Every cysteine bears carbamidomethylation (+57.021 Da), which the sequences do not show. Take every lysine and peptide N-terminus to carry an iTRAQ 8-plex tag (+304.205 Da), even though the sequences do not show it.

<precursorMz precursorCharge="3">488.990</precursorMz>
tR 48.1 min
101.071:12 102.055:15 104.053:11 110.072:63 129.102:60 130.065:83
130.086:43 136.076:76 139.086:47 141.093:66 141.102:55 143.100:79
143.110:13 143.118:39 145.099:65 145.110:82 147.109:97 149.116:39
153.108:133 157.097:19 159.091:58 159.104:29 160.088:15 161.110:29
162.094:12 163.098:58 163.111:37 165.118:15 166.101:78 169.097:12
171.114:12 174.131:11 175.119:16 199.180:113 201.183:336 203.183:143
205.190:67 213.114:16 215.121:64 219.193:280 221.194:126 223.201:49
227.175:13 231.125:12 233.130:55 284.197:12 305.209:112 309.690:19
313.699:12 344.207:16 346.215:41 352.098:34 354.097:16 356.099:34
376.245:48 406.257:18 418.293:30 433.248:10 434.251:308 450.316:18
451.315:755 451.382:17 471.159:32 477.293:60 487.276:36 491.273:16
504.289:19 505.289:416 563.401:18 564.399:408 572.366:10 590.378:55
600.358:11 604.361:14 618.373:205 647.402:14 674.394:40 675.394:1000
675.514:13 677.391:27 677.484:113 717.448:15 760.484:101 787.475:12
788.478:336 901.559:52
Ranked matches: {"EALGIILK": "99%"}
Mods: only the fixed ones
Formula: C54[13C]14H121N15[15N]2O17
Monoisotopic mass: 1463.9537 Da
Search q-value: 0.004
Source protein: Calmodulin (PCOR1329_LOCUS26262, A0ABN9S3Y5)
Residues: 470-477
Observed mass: 1463.948 Da
Residues the ladder does not order: none
Fragment annotation:
ion	m/z
b4	675.394
y1	451.315
b2	505.289
y2	564.399
b5	788.478
b1	434.251
b3	618.373
y3	677.484
int(II-CO)	199.180
cleaved tag	305.209
a5	760.484
a2	477.293
a3	590.378
b6	901.559
b2-H2O	487.276
a1	406.257
imm E	102.055
a4	647.402
int(II)	227.175
int(LGI)	284.197
b3-H2O	600.358

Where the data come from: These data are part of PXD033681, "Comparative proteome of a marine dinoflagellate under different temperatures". Derived from Prorocentrum donghaiense. Conditions of this sample: material: cells; medium: K medium in filtered seawater (30 psu); itraq mix: 19, 22, 25 and 28 °C, two biological replicates each. Cleavage enzyme: trypsin. Setup: Q Exactive, HCD.